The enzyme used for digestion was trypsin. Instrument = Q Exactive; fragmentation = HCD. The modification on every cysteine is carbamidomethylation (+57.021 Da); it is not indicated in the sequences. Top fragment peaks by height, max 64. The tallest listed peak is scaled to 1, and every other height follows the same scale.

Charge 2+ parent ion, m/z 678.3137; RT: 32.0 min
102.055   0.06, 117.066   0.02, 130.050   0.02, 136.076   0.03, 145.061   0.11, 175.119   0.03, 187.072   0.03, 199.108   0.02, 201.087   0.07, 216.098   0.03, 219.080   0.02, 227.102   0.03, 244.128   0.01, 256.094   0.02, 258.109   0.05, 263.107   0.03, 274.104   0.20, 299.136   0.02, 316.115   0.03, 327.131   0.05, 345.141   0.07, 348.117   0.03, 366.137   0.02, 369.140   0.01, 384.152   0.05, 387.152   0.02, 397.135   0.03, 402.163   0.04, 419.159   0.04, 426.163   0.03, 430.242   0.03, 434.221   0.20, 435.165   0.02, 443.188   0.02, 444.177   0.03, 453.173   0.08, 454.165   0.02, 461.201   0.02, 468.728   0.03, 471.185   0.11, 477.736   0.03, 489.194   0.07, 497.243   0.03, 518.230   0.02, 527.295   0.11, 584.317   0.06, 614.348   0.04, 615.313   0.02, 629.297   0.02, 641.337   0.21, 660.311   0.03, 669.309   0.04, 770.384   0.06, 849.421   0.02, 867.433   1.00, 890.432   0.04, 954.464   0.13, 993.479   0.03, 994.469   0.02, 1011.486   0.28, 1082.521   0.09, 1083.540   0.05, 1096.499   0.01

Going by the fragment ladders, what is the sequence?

Since the precursor at m/z 678.3137 has charge 2+, its neutral mass is 1354.613 Da.

y series, C-terminal end first, starting from the mass of water plus a proton (19.018):
y1 175.119: +156.101 = R
y? 430.242: +255.123 = a stretch that the mass alone does not identify
y? 527.295: +97.053 = P
y? 584.317: +57.022 = G
y? 641.337: +57.020 = G
y? 770.384: +129.047 = E
y? 867.433: +97.049 = P
y? 954.464: +87.031 = S
y? 1011.486: +57.022 = G
y? 1082.521: +71.035 = A
The whole peptide (MH+) lies 273.10 above the last y ion, matching a gap that may be C(+57.02) + L/I, or S + W (this step gives no order)

b series from the N-terminal end, starting value H+ (1.007):
b2 145.061: +144.054 = a gap that may be G + S (this step gives no order)
b3 274.104: +129.043 = E
b4 345.141: +71.037 = A
b5 402.163: +57.022 = G
b6 489.194: +87.031 = S

Reading, N- to C-terminus: [gap 144.054]EAGSPEGGP[gap 255.123]R (unresolved stretches are given as masses).

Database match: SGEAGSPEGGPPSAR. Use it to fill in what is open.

- SG: calculated 144.053, observed 144.054
- PSA: calculated 255.122, observed 255.123
Peptide mass: 1354.611 Da (calculated).

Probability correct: 99%
Labelled peaks: imm E at 102.06; a2 at 117.07; b2 at 145.06; y1 at 175.12; internal GE at 187.07; internal PE-CO at 199.11; internal EA at 201.09; internal AGS at 216.10; internal PE at 227.10; b3-H2O at 256.09; internal GEA at 258.11; b3 at 274.10; b4-H2O at 327.13; b4 at 345.14; b5-H2O at 384.15; b5 at 402.16; y4 at 430.24; y9 2+ at 434.22; a6 at 461.20; y10-H2O 2+ at 468.73; b6-H2O at 471.19; y10 2+ at 477.74; b6 at 489.19; y11-H2O 2+ at 497.24; y5 at 527.30; y6 at 584.32; y7 at 641.34; parent-H2O 2+ at 669.31; y8 at 770.38; y9-H2O at 849.42; y9 at 867.43; y10 at 954.46; y11-H2O at 993.48; y11-NH3 at 994.47; y11 at 1011.49; y12 at 1082.52